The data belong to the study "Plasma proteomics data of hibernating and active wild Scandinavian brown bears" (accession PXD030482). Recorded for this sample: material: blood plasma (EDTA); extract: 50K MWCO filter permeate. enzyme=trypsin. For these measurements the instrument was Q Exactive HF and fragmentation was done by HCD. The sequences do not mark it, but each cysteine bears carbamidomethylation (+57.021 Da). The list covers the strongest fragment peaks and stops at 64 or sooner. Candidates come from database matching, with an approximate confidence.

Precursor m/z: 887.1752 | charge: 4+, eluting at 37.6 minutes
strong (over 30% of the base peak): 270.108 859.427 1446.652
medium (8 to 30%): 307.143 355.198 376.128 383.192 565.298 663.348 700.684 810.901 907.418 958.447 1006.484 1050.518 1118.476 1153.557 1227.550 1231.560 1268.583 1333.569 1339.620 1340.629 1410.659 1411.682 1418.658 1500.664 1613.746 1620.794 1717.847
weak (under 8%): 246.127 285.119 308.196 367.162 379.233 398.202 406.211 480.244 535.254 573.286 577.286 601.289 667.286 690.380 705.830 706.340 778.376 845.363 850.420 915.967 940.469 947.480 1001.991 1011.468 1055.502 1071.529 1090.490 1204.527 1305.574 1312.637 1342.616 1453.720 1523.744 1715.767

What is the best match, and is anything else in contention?
SQCLSEVERDELPGDLPPLAADFVEDKEVCK (confidence 99%)

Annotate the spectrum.
| m/z | ion |
|---|---|
| 859.427 | y15^2+ |
| 270.108 | internal-PGD |
| 1446.652 | b12 |
| 1333.569 | b11 |
| 1050.518 | y19^2+ |
| 1620.794 | y14 |
| 1340.629 | y11 isotope |
| 1717.847 | y15 |
| 383.192 | internal-LPGD |
| 376.128 | b3 |
| 1339.620 | y11 |
| 307.143 | y2 |
| 810.901 | y14^2+ |
| 1410.659 | y12 |
| 1153.557 | y9 |
| 907.418 | y7 |
| 663.348 | y5 |
| 565.298 | internal-PPLAAD |
| 1268.583 | y10 |
| 1418.658 | a12 |
| 700.684 | y19^3+ |
| 1006.484 | y8 |
| 573.286 | y15^3+ |
| 778.376 | y6 |
| 406.211 | y3 |
| 480.244 | internal-PGDLP |
| 379.233 | internal-PPLA |
| 915.967 | y16^2+ |
| 850.420 | y15-H2O^2+ |
| 308.196 | internal-LPP |
| 535.254 | y4 |
| 667.286 | b11^2+ |
| 1305.574 | a11 |
| 577.286 | y9^2+ |
| 1204.527 | b10 |
| 1001.991 | y18^2+ |
| 1523.744 | y13 |
| 1715.767 | b15 |
| 705.830 | y12^2+ |

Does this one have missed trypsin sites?
Missed after R9 and K27; count 2.

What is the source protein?
Albumin (ALB, A0A452QRW5, Ursus americanus), residues 308 to 338 (not unique: other genes encoding it, 1).

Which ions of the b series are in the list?
b3, b10, b11, b12 and b15.

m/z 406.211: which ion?
m/z 406.211 is due to y3, that is, the last 3 residues (VCK), charge 1+.